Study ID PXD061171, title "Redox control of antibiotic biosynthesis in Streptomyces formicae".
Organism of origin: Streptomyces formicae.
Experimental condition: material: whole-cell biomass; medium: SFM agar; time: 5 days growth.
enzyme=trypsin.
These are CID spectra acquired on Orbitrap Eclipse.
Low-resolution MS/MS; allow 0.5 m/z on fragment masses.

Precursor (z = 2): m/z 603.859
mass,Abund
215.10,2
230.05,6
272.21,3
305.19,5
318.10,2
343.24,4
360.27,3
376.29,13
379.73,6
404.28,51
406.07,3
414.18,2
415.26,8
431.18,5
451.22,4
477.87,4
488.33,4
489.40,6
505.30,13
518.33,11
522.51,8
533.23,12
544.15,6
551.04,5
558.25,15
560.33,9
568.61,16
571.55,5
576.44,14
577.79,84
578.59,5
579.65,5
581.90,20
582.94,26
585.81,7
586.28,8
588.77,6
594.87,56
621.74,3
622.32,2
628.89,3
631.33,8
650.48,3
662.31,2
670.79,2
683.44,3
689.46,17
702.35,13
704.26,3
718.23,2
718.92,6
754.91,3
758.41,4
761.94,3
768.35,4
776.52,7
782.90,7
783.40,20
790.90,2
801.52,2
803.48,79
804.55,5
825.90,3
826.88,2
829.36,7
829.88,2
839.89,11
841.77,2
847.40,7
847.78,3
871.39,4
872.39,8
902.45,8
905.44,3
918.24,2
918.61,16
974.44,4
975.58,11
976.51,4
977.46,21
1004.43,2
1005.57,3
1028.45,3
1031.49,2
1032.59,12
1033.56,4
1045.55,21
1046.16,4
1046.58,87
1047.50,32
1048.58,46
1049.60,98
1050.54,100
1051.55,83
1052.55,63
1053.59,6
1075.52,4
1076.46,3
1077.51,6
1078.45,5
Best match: [TMTpro]-VTALSAAGGR (confidence 99%)
Modified residues: a TMTpro tag on the N-terminus
Cleavages seen: 9 of 9
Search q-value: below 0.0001
Fragment matches:
m/z 360.27: y4
m/z 431.18: y5 +A
m/z 518.33: y6 +S
m/z 631.33: y7 +L
m/z 702.35: y8 +A
m/z 803.48: y9 +T
m/z 404.28: b1 +[TMTpro]-V
m/z 505.30: b2 +T
m/z 576.44: b3 +A
m/z 689.46: b4 +L
m/z 776.52: b5 +S
m/z 918.61: b7 +AA
m/z 975.58: b8 +G
m/z 1032.59: b9 +G
m/z 215.10: y2-NH3
m/z 414.18: y5-NH3
m/z 558.25: b3-H2O
m/z 758.41: b5-H2O
m/z 376.29: a1
m/z 594.87: parent-H2O++
m/z 804.55: y9 13C
m/z 976.51: b8 13C
m/z 1033.56: b9 13C